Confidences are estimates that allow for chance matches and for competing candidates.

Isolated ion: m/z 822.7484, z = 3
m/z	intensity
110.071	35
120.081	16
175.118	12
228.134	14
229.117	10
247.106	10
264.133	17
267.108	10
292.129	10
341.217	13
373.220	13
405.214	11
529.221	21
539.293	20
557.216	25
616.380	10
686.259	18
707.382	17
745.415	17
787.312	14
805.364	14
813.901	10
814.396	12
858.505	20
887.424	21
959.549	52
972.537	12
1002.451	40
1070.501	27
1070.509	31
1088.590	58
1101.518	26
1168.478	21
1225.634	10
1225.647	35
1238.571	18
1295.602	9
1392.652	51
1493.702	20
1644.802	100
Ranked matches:
- QYLLNLIDTPGHVDFSYEVSR	99%
Chemical formula: C112H168N28O35 | Mass error: +0.3 ppm | Share of listed intensity explained: 37% | Precursor neutral mass: 2465.223 Da
Identified fragments: 110.07 -> imm(H), 120.08 -> imm(F), 175.12 -> y1, 264.13 -> a2, 292.13 -> b2, 341.22 -> internal-LLN, 405.21 -> b3, 745.42 -> b6, 858.51 -> b7, 887.42 -> y7, 1002.45 -> y8, 1101.52 -> y9, 1238.57 -> y10, 1295.60 -> y11, 1392.65 -> y12, 1493.70 -> y13

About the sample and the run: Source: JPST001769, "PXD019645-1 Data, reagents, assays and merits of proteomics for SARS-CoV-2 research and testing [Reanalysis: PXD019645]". Enzymatic digestion was performed using trypsin. Recorded on Orbitrap Fusion Lumos.